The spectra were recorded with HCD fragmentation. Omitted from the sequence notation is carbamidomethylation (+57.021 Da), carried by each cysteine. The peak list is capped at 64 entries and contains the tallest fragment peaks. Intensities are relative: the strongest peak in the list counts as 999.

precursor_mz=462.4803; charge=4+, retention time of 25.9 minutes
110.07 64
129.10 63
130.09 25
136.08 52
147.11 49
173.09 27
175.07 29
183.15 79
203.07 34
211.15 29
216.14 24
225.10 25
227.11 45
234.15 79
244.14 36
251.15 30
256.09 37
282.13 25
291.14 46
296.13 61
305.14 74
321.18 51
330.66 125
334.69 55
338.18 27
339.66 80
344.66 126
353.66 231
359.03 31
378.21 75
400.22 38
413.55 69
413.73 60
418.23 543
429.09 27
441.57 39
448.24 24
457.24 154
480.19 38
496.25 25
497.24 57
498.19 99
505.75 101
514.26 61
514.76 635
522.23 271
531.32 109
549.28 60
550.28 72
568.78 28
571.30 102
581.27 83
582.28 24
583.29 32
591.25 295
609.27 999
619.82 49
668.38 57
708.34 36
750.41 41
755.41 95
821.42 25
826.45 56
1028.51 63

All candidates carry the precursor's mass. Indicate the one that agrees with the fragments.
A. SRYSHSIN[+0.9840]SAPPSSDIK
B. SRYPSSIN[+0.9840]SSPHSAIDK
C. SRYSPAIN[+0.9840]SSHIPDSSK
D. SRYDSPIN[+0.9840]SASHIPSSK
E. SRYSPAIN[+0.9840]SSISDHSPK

Option D. A count of matched b and y ions gives 3 for A, 4 for B, 4 for C, 22 for D and 3 for E.

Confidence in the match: 99%
Interpreted peaks: imm(H) 110.07; y1-H2O 129.10; y1-NH3 130.09; imm(Y) 136.08; y1 147.11; int. SS 175.07; int. PI-CO 183.15; int. DS 203.07; int. PI 211.15; y2-H2O 216.14; int. SH 225.10; b2-NH3 227.11; y2 234.15; b2 244.14; int. HI 251.15; b5-H2O^2+ 296.13; b5^2+ 305.14; y3 321.18; y6^2+ 334.69; int. SHI 338.18; b6-H2O^2+ 344.66; b6^2+ 353.66; y7^2+ 378.21; y4-H2O 400.22; y12^3+ 413.55; y8^2+ 413.73; y4 418.23; y9-H2O^2+ 448.24; y9^2+ 457.24; y10-H2O^2+ 505.75; y10^2+ 514.76; b4 522.23; y5 531.32; y11^2+ 571.30; b11-H2O^2+ 581.27; b5-H2O 591.25; b5 609.27; y12^2+ 619.82; y6 668.38; y7 755.41; y8 826.45; y10 1028.51